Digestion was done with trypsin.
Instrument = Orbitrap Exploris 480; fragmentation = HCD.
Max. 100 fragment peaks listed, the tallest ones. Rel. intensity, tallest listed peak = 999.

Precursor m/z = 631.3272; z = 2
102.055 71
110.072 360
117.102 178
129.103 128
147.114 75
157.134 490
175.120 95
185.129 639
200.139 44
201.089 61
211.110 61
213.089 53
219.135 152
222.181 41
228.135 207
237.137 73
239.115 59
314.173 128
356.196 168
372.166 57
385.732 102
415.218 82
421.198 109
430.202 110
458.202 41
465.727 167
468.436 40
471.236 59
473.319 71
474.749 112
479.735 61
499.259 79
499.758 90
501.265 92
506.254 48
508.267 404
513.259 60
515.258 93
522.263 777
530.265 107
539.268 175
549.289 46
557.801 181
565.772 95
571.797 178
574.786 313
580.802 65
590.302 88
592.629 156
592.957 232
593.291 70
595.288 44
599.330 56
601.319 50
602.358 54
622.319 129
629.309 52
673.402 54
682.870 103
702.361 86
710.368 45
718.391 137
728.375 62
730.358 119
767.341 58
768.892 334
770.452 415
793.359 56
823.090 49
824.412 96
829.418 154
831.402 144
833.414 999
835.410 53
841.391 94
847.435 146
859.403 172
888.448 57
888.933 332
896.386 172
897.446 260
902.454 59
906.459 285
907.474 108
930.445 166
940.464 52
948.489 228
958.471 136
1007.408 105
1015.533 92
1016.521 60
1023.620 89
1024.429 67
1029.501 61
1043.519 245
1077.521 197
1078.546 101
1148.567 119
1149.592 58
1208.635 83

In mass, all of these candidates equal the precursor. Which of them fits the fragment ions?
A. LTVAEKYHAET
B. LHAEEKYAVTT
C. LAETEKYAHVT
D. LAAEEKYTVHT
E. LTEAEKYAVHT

Answer: C

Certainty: 99%
Fragment matches:
| m/z | ion |
|---|---|
| 102.055 | y1-H2O |
| 110.072 | Imm-H |
| 157.134 | a2 |
| 185.129 | b2 |
| 201.089 | int. AE |
| 219.135 | y2 |
| 237.137 | int. HV |
| 314.173 | b3 |
| 356.196 | y3 |
| 372.166 | int. YAH |
| 415.218 | b4 |
| 471.236 | int. YAHV |
| 474.749 | y8^2+ |
| 513.259 | b9-H2O^2+ |
| 522.263 | b9^2+ |
| 530.265 | y9-H2O^2+ |
| 539.268 | y9^2+ |
| 565.772 | y10-H2O^2+ |
| 571.797 | b10^2+ |
| 574.786 | y10^2+ |
| 590.302 | y5 |
| 622.319 | p-H2O^2+ |
| 718.391 | y6 |
| 829.418 | y7-H2O |
| 835.410 | b7 |
| 847.435 | y7 |
| 888.448 | b8-H2O |
| 906.459 | b8 |
| 948.489 | y8 |
| 1043.519 | b9 |
| 1077.521 | y9 |
| 1148.567 | y10 |